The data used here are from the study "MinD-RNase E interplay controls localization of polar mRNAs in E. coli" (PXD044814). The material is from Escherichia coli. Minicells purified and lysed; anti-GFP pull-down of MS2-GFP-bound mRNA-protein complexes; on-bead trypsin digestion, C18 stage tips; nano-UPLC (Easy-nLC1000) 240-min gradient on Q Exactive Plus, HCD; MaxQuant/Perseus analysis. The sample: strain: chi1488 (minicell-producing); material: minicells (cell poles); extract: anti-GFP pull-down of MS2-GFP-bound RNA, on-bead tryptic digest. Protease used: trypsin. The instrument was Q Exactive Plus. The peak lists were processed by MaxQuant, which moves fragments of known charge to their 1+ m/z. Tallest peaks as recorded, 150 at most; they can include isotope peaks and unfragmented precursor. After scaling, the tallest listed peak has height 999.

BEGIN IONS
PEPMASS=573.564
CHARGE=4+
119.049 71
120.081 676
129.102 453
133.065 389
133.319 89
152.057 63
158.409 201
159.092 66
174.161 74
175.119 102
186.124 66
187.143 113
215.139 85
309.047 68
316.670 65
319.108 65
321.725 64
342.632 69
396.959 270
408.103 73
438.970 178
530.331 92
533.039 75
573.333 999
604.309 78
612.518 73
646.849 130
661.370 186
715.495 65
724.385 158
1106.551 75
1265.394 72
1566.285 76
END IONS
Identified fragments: y1 +R 175.119; y4 +ELI 530.331; y5 +M 661.370; y9 1106.551; y13^2+ 724.385; imm. F 120.081
Putative peptide: GGKVGLFGGAGVGKTVNMMELIR
ID confidence: uncertain